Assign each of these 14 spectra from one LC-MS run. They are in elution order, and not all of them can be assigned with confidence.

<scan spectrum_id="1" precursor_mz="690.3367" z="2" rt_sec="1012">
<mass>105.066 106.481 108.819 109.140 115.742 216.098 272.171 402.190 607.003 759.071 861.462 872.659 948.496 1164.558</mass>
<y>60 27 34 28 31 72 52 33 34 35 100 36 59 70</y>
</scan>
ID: SQSESPHQNLPR
Conf.: probable, 90%
PTMs: none
Chemical formula: C56H90N20O21
Error: -0.1 ppm
Intensity explained: 53%
Protein: Cystathionine beta-synthase (A0A6C0SL54)
Location: 28-39
Residues the ladder does not order: S1-Q2, S3-E4, P6-L10, P11-R12
Ion assignments: 861.462 y7, 216.098 b2, 1164.558 y10, 948.496 y8, 272.171 y2

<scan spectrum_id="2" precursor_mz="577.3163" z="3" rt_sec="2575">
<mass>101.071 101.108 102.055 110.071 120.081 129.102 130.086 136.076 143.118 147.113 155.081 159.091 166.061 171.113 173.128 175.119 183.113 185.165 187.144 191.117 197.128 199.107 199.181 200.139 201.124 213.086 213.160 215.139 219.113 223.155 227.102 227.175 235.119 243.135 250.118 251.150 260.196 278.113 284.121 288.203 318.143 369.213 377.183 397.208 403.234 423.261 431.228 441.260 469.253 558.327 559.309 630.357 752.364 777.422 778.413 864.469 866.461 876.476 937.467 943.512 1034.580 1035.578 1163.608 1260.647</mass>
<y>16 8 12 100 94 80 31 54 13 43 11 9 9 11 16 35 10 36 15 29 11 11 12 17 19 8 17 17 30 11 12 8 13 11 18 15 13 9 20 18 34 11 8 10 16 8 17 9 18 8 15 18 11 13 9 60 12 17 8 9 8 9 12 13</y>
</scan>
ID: AFIHPEGLPGRPYFK selected as M+1
Conf.: secure, 99%
PTMs: none
Chemical formula: C84H121N21O19
Intensity explained: 50%
Protein: Aminopeptidase NAALADL1 (A0A6C0SLC2)
Location: 710-724
Residues the ladder does not order: A1-F2, I3-H4, P9-F14
Ion assignments: 110.071 Imm-H, 120.081 Imm-F, 129.102 y1-H2O, 864.469 y7, 136.076 Imm-Y, 147.113 y1, 130.086 y1-NH3, 219.113 b2, 191.117 a2, 284.121 internal-PEG, 469.253 b4, 1163.608 y10, 102.055 Imm-E, 752.364 b7, 397.208 internal-PEGL, 441.260 a4, 1035.578 y9 isotope, 1034.580 y9, 101.108 Imm-K

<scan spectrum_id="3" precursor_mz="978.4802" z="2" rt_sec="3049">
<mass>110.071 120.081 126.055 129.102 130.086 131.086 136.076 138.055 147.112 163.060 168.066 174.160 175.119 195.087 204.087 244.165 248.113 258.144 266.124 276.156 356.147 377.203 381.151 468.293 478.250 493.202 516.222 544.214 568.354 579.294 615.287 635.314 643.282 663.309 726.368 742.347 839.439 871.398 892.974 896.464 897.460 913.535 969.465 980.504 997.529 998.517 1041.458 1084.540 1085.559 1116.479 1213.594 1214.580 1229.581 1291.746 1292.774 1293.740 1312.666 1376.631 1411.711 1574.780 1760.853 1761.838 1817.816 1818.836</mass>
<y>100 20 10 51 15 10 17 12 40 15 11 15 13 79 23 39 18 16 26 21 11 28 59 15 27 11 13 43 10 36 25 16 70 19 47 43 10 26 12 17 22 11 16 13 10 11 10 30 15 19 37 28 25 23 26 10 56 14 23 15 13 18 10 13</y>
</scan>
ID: HGADYVVESTGIFTTTEK selected as M+1
Conf.: secure, 99%
PTMs: none
Chemical formula: C86H131N21O31
Intensity explained: 74%
Protein: Glyceraldehyde-3-phosphate dehydrogenase (A0A6C0SMU3)
Location: 151-168
Residues the ladder does not order: H1-G2
Ion assignments: 110.071 Imm-H, 195.087 b2, 643.282 b6, 381.151 b4, 1312.666 y12, 129.102 y1-H2O, 726.368 y6, 742.347 b7, 544.214 b5, 147.112 y1, 1213.594 y11, 579.294 y5, 1084.540 y10, 377.203 y3, 478.250 y4, 266.124 b3, 871.398 b8, 615.287 b12++, 1229.581 b12, 1411.711 y13, 897.460 y8 isotope, 276.156 y2, 120.081 Imm-F, 1116.479 b11, 248.113 b3-H2O, 896.464 y8, 136.076 Imm-Y, 969.465 parent-NH3++, 258.144 y2-H2O, 130.086 y1-NH3, 1574.780 y14, 1376.631 b13, 516.222 a5, 980.504 y9-NH3, 1760.853 y16, 839.439 y7, 1041.458 b10-H2O, 997.529 y9

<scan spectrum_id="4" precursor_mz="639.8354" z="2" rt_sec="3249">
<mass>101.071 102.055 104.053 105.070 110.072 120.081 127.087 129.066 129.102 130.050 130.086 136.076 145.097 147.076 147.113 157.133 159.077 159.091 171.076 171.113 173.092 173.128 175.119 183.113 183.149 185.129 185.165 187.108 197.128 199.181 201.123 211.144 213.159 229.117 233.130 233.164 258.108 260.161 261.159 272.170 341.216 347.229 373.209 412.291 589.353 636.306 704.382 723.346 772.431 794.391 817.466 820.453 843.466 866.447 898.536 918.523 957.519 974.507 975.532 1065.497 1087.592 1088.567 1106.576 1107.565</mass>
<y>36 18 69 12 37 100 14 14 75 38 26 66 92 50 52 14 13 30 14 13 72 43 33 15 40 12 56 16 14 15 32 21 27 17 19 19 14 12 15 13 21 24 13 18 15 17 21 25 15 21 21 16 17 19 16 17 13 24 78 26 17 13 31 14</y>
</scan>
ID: VLANMIYYYK selected as M+1
Conf.: outside chance, 35%
Ion assignments: 129.102 y1-H2O, 104.053 Imm-M, 136.076 Imm-Y, 185.165 a2, 147.113 y1, 213.159 b2, 1065.497 y8, 130.086 y1-NH3, 636.306 y4

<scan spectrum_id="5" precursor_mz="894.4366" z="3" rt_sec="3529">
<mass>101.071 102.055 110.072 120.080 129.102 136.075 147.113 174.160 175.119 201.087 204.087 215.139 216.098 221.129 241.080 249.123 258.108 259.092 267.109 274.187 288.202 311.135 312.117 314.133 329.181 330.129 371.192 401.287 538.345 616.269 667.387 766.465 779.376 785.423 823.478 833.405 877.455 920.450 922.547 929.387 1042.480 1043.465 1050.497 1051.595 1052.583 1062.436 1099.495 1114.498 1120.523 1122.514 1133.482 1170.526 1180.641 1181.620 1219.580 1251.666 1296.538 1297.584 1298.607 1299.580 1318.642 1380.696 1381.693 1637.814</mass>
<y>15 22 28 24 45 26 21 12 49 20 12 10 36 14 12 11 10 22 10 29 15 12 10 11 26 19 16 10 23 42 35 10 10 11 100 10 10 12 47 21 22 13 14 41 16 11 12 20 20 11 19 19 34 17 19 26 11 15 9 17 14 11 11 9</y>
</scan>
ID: TFEHTPSEIGAEEAEEVGVEHLLR selected as M+2
Conf.: secure, 99%
PTMs: none
Chemical formula: C116H179N31O42
Intensity explained: 61%
Protein: 26S proteasome non-ATPase regulatory subunit 7 (A0A3S8NV43)
Location: 155-178
Residues the ladder does not order: T1-F2, E3-T5, P6-E8
Ion assignments: 823.478 y7, 175.119 y1, 922.547 y8, 616.269 b5, 1051.595 y9, 667.387 y5, 1180.641 y10, 110.072 Imm-H, 1251.666 y11, 120.080 Imm-F, 538.345 y4, 259.092 internal-EE, 1042.480 b9, 102.055 Imm-E, 929.387 b8, 201.087 internal-AE, 330.129 internal-AEE, 1170.526 b11, 1299.580 b12, 371.192 internal-EIGA, 288.202 y2, 221.129 a2, 241.080 internal-EE-H2O, 1099.495 b10, 1381.693 y12 isotope, 314.133 internal-PSE, 1380.696 y12, 249.123 b2, 267.109 internal-EH, 766.465 y6, 401.287 y3, 312.117 internal-AEE-H2O, 258.108 internal-GAE, 1637.814 y15

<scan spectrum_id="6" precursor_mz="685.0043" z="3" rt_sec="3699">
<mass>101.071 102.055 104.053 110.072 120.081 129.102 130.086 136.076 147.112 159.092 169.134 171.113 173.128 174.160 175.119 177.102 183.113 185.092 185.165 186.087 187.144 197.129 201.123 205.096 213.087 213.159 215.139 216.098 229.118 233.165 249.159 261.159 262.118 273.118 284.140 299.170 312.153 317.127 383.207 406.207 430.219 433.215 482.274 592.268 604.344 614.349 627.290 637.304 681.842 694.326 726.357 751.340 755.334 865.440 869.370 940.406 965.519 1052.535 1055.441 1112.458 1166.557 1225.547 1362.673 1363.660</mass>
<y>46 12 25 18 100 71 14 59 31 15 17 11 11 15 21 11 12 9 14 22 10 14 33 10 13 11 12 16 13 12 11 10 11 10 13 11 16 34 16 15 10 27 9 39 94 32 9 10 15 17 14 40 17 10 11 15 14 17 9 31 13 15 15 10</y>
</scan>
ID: SQGAPWVVIGDANYGEGSSR selected as M+3
Conf.: probable, 90%
PTMs: none
Chemical formula: C88H132N26O31
Intensity explained: 29%
Protein: Aconitate hydratase, mitochondrial (A0A6G6CSZ8)
Location: 654-673
Residues the ladder does not order: S1-Q2, A4-W6, G15-E16, G17-S19
Ion assignments: 136.076 Imm-Y, 101.071 Imm-Q, 592.268 y6, 1112.458 y11, 175.119 y1, 755.334 y7, 383.207 internal-PWV, 216.098 b2, 1225.547 y12, 406.207 y4, 159.092 Imm-W, 940.406 y9, 726.357 b7, 102.055 Imm-E, 869.370 y8, 273.118 b3, 627.290 b6, 482.274 internal-PWVV, 1055.441 y10

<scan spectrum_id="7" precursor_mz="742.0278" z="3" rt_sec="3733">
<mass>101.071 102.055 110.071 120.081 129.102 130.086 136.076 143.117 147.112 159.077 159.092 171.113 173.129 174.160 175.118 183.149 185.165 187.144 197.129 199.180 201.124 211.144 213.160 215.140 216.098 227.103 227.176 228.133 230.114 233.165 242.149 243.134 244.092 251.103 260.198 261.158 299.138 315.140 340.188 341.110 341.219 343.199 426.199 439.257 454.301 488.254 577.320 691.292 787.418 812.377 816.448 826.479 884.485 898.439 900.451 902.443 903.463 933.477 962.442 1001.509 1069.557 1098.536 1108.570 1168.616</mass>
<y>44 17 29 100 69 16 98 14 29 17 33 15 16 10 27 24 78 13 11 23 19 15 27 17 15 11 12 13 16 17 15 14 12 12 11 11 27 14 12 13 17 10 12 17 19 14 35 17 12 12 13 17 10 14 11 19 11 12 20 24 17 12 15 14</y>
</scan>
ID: VIQGDGISYESLSAIM[Oxidation]EHMK
Conf.: uncertain, 40%
Lower-ranked matches: VIQGDGISYESLSAIMEHM[Oxidation]K [outside chance, 10%]
Ion assignments, taking the likeliest candidate: 136.076 Imm-Y, 185.165 a2, 129.102 y1-H2O, 101.071 Imm-Q, 147.112 y1, 110.071 Imm-H, 213.160 b2, 962.442 y8, 691.292 y5, 102.055 Imm-E, 341.219 b3, 130.086 y1-NH3, 933.477 b9

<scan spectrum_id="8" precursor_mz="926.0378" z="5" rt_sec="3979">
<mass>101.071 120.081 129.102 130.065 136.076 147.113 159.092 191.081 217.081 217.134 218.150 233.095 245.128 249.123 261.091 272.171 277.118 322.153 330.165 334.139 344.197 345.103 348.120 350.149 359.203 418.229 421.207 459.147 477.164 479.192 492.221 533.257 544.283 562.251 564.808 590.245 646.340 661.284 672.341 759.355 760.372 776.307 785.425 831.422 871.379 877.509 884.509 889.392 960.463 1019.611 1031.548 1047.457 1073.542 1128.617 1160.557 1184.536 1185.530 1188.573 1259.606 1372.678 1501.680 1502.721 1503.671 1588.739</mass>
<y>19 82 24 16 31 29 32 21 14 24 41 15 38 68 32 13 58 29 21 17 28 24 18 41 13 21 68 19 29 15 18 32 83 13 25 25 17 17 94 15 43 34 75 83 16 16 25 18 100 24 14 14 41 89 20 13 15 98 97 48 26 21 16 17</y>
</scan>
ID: FEGWTEDSGHYPSLEWAQQSPPAHHTYNELPFVIQGQSPR selected as M+3
Conf.: uncertain, 60%
Lower-ranked matches: FEGWTEDSGHYPSLEWAQQSPPAHHTYN[Deamidated]ELPFVIQGQSPR selected as M+2 [outside chance, 30%]
Protein: Cytochrome c oxidase subunit 1 (cox1, A0A3G5AW29)
Location: 484-523
Ion assignments, taking the likeliest candidate: 672.341 y6, 1128.617 y10, 544.283 y5, 120.081 Imm-F, 785.425 y7, 249.123 a2, 277.118 b2, 159.092 Imm-W, 136.076 Imm-Y, 344.197 internal-PFV, 564.808 y10++, 330.165 internal-SLE, 101.071 Imm-Q, 334.139 b3, 272.171 y2, 359.203 y3

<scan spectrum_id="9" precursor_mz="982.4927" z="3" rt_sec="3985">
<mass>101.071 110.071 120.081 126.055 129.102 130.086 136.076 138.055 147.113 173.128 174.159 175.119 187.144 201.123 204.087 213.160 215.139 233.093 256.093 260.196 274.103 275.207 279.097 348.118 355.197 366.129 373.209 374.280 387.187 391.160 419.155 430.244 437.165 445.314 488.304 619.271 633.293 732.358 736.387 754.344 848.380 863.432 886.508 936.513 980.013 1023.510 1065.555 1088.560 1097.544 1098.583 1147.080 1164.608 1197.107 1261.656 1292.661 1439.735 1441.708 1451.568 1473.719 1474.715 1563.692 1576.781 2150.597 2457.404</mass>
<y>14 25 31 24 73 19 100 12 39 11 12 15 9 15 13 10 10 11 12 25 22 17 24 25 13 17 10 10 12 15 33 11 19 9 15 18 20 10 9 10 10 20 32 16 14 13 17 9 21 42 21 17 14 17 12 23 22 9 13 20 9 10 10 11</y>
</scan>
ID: YDSALTVFSPDGHLFQVEYAQEAVKK selected as M+3
Conf.: secure, 99%
PTMs: none
Chemical formula: C135H200N32O42
Intensity explained: 56%
Protein: Proteasome subunit alpha type (A0A3S8NUZ9)
Location: 5-30
Residues the ladder does not order: Y1-D2, T6-F8, S9-L14, F15-V17, Y19-E22
Ion assignments: 136.076 Imm-Y, 129.102 y1-H2O, 147.113 y1, 419.155 b4-H2O, 120.081 Imm-F, 110.071 Imm-H, 348.118 b3-H2O, 279.097 b2, 1439.735 y12, 274.103 internal-DSA, 633.293 b6-H2O, 437.165 b4, 130.086 y1-NH3, 366.129 b3, 275.207 y2, 1065.555 y9, 936.513 y8, 201.123 internal-TV, 101.071 Imm-Q, 1197.107 y21++, 1023.510 y18++, 387.187 internal-DSAL, 256.093 internal-DSA-H2O, 173.128 internal-TV-CO, 215.139 internal-LT, 373.209 internal-SALT, 374.280 y3, 732.358 b7-H2O, 187.144 internal-LT-CO, 445.314 y4

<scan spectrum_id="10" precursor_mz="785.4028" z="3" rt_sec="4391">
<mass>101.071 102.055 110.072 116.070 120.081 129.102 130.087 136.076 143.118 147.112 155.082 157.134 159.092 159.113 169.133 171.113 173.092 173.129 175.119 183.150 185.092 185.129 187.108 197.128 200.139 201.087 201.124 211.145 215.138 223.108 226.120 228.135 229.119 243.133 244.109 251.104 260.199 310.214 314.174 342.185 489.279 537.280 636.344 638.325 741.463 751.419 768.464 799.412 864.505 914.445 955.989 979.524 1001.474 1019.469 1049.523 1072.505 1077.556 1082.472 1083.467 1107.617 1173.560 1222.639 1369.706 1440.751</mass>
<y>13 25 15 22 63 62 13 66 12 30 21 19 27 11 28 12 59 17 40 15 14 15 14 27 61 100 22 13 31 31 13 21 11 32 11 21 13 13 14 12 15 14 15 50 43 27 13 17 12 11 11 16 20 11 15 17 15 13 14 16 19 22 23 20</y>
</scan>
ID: AELEGWNLAFDKDLITYQAR selected as M+1
Conf.: secure, 99%
PTMs: none
Chemical formula: C107H161N27O33
Intensity explained: 41%
Protein: Putative piwi-1 (A0A2S1PRW5)
Location: 457-476
Residues the ladder does not order: A1-E2, G5-L8, Y17-A19
Ion assignments: 201.087 b2, 136.076 Imm-Y, 120.081 Imm-F, 173.092 a2, 638.325 y5, 175.119 y1, 159.092 Imm-W, 751.419 y6, 102.055 Imm-E, 1369.706 y11, 1222.639 y10, 1440.751 y12, 979.524 y8, 1107.617 y9, 314.174 b3, 537.280 y4, 101.071 Imm-Q, 864.505 y7, 955.989 y16++

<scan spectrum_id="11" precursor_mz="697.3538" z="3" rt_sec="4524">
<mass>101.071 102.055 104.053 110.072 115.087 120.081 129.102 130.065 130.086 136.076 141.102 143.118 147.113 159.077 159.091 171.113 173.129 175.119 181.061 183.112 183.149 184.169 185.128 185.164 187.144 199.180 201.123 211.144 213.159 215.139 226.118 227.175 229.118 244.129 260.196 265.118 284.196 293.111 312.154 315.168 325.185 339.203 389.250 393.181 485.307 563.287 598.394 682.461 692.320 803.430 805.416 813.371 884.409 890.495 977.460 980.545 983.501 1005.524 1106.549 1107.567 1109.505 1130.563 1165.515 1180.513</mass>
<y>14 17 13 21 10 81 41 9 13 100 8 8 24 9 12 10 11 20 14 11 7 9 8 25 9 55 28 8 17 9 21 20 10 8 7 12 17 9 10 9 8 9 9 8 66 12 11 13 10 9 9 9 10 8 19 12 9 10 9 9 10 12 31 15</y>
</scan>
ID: DGVGDGQLAAVTDYEIPQIK selected as M+1
Conf.: probable, 90%
PTMs: none
Chemical formula: C91H145N23O33
Intensity explained: 33%
Protein: Putative piwi-1 (A0A2S1PRW5)
Location: 730-749
Residues the ladder does not order: D1-A9, V11-T12, Y14-E15, P17-Q18
Ion assignments: 136.076 Imm-Y, 485.307 y4, 129.102 y1-H2O, 147.113 y1, 102.055 Imm-E, 101.071 Imm-Q, 130.086 y1-NH3, 598.394 y5, 884.409 b10, 1005.524 y8, 813.371 b9, 339.203 internal-IPQ, 890.495 y7, 244.129 a3, 260.196 y2

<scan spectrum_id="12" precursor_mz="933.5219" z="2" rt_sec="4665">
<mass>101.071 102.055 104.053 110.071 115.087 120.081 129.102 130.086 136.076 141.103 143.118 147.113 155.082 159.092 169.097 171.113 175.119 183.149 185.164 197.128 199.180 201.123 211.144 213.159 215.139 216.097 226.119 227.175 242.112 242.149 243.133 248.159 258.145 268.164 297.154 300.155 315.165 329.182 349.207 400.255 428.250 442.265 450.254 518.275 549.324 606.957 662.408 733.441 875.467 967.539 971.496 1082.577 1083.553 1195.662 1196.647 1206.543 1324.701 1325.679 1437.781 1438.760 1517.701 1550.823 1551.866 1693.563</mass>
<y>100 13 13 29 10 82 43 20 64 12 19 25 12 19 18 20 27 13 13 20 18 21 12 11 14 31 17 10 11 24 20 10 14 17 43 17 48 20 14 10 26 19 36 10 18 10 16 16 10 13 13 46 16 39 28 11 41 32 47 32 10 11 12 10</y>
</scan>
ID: VSQILELDSFALVTTTK selected as M+1
Conf.: secure, 99%
PTMs: none
Chemical formula: C84H141N19O28
Intensity explained: 52%
Protein: Cystathionine beta-synthase (A0A6C0SL54)
Location: 468-484
Residues the ladder does not order: V1-Q3, S9-F10
Ion assignments: 101.071 Imm-Q, 120.081 Imm-F, 315.165 b3, 1437.781 y13, 1082.577 y10, 297.154 b3-H2O, 129.102 y1-H2O, 1324.701 y12, 1195.662 y11, 450.254 y4, 428.250 b4, 147.113 y1, 329.182 internal-SQI, 130.086 y1-NH3, 442.265 internal-SQIL, 169.097 b2-H2O, 549.324 y5, 733.441 y7, 662.408 y6, 349.207 y3, 102.055 Imm-E, 967.539 y9, 248.159 y2, 400.255 a4

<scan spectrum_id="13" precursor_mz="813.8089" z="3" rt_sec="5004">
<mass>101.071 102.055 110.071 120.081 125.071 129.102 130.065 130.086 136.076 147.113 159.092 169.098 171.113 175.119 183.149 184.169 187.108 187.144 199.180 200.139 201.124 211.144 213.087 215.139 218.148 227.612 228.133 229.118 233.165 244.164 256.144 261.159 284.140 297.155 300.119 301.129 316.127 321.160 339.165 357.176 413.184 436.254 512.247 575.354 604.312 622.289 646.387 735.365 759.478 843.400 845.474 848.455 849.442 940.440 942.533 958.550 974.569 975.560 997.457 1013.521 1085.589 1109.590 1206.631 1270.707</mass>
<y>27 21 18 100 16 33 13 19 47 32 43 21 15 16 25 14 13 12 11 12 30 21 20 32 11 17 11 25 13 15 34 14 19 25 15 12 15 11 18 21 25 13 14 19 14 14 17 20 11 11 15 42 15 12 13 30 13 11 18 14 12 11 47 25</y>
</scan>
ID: LFLDKDLIPLPAQSQLAPFIAK selected as M+1
Conf.: secure, 99%
PTMs: none
Chemical formula: C117H188N26O30
Intensity explained: 37%
Protein: Ferrochelatase (A0A6C0SNW7)
Location: 73-94
Residues the ladder does not order: L1-F2, L3-D4, K5-L7, P9-L10, P11-Q13, S14-Q15, P18-I20
Ion assignments: 120.081 Imm-F, 129.102 y1-H2O, 147.113 y1, 201.124 y2-NH3, 958.550 b8, 101.071 Imm-Q, 1270.707 y12, 297.155 internal-PAQ, 130.086 y1-NH3, 575.354 y5, 646.387 y6, 845.474 b7, 261.159 b2, 512.247 internal-PAQSQ, 233.165 a2, 974.569 y9, 1085.589 y10-NH3, 200.139 y2-H2O, 975.560 y18++, 218.148 y2, 759.478 y7

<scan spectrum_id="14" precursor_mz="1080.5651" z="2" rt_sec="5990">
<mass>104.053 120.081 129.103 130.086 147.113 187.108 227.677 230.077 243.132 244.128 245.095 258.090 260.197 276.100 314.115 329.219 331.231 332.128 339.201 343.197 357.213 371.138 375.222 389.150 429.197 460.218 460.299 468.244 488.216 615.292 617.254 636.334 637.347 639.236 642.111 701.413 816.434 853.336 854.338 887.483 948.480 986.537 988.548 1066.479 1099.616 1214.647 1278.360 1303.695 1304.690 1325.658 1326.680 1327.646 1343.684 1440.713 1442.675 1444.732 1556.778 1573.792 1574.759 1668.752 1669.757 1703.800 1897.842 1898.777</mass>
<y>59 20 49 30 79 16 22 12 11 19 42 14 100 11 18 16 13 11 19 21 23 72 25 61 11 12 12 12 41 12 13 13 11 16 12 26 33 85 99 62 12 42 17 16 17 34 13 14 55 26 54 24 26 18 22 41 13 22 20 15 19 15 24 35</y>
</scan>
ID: VSVGLEETEDLVADLEQALK selected as M+2
Conf.: secure, 99%
PTMs: none
Chemical formula: C93H156N22O36
Intensity explained: 41%
Protein: cystathionine gamma-lyase (CTH, A0A6C0SNG5)
Location: 362-381
Residues the ladder does not order: V1-S2, V3-G4, L5-E6, L15-Q17
Ion assignments: 260.197 y2, 147.113 y1, 887.483 y8, 1326.680 y12-NH3, 129.103 y1-H2O, 986.537 y9, 1444.732 y13, 1214.647 y11, 816.434 y7, 130.086 y1-NH3, 701.413 y6, 1343.684 y12, 1325.658 y12-H2O, 357.213 internal-SVGL, 1573.792 y14, 343.197 b4, 244.128 internal-SVG, 1099.616 y10, 187.108 b2, 1556.778 y14-NH3, 331.231 y3, 429.197 internal-GLEE

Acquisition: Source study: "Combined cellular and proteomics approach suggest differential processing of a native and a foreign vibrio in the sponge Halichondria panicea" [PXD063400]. Organism(s): Halichondria panicea. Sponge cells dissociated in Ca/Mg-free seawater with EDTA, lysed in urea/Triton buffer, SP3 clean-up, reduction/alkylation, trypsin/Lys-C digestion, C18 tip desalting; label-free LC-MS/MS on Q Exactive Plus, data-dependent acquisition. Sample details: material: dissociated sponge cells. Enzymatic digestion was performed using trypsin. Fragmentation was carried out by HCD, with Q Exactive Plus as the instrument.